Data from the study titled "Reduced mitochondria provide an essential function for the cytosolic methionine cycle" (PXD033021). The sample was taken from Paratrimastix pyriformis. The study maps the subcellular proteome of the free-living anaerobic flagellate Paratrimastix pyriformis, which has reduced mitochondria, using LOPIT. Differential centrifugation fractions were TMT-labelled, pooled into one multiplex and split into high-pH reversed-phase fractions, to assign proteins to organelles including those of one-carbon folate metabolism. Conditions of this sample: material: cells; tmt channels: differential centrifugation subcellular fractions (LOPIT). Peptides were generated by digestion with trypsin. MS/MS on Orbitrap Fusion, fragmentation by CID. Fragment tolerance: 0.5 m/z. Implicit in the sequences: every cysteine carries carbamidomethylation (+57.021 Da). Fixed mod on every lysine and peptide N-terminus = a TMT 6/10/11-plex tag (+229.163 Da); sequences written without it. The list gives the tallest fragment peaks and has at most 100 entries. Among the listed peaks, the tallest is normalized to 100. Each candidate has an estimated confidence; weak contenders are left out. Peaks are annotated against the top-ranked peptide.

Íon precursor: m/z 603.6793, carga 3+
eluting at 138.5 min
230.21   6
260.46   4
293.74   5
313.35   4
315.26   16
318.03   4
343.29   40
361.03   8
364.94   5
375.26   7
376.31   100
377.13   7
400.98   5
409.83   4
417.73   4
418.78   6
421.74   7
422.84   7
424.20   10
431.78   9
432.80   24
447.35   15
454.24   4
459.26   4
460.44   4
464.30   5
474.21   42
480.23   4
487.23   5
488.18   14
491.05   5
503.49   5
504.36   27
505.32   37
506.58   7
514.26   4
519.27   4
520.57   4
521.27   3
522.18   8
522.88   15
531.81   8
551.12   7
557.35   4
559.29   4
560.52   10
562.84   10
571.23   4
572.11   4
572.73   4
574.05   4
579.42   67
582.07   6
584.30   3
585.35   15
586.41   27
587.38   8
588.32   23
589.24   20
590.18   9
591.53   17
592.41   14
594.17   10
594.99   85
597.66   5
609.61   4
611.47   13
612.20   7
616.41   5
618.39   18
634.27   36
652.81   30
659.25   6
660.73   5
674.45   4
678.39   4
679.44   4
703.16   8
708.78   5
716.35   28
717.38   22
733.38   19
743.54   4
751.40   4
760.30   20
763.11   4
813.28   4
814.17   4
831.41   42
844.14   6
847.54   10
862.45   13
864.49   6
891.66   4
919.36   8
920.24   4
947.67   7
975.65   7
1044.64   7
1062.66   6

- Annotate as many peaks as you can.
  y(1) 376.31
y(1) isotope 377.13
b(5)++ 431.78
y(6)++ 474.21
b(6)++ or y(2)-NH3 488.18
y(2) 505.32
b(7)-H2O++ 522.88
b(8)-H2O++ 579.42
b(8)++ 588.32
y(3) 634.27
b(9)++ 652.81
b(5) 862.45
y(6) 947.67
b(6) 975.65
b(7) 1062.66

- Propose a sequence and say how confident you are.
  VWM[Oxidation]TVLSLEEK
ID confidence: confident